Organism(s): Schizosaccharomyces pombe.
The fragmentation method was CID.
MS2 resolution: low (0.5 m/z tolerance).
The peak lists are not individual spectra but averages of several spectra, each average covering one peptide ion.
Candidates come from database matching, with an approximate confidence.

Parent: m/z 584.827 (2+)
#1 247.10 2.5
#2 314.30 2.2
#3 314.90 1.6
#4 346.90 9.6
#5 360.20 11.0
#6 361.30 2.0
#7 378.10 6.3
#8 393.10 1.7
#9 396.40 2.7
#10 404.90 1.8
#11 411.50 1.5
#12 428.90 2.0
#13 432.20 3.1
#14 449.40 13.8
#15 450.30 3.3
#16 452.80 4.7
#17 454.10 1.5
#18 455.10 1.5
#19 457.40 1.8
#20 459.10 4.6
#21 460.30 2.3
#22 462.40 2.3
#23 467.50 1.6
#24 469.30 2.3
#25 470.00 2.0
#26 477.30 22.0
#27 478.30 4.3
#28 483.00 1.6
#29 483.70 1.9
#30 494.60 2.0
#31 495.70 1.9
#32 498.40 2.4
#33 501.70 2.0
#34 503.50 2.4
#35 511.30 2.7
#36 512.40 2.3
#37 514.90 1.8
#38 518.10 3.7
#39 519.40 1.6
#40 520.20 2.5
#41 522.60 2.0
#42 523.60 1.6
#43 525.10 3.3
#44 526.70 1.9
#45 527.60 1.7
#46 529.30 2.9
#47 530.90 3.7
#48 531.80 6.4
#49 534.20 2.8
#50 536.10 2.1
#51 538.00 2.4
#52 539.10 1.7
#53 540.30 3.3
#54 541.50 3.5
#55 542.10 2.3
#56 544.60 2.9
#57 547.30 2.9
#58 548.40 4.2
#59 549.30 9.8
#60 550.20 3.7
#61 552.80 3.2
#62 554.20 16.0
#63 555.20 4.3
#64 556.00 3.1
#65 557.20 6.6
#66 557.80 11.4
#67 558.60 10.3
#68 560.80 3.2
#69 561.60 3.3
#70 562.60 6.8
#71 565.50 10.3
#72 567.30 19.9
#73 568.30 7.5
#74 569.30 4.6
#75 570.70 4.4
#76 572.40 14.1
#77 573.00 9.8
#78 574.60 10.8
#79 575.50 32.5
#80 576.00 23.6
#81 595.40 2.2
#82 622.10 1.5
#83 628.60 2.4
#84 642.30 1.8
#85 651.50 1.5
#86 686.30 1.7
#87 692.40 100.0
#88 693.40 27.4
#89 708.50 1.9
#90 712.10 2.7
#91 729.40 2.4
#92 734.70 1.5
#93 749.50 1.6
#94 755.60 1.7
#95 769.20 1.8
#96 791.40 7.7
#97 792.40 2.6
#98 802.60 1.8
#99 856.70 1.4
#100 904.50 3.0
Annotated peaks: {"b(2)-H2O": 247.10, "y(6)++": 346.90, "b(3)-H2O": 360.20, "b(3)-H2O M+1": 361.30, "b(3)": 378.10, "a(4)": 449.40, "b(4)": 477.30, "b(4) M+1": 478.30, "y(4)": 498.40, "parent-H2O++": 575.50, "y(5)": 595.40, "y(6)": 692.40, "y(6) M+1": 693.40, "y(7)": 791.40, "y(7) M+1": 792.40, "y(8)": 904.50}
Sequences that fit:
1. YTIVPPSVHR, probability 0.99
Modified residues: none | Monoisotopic mass: 1167.6400 Da | Intensity explained: 43% | Protein: Probable eukaryotic translation initiation factor 2 subunit beta (tif212, P56329) | Location: 195-204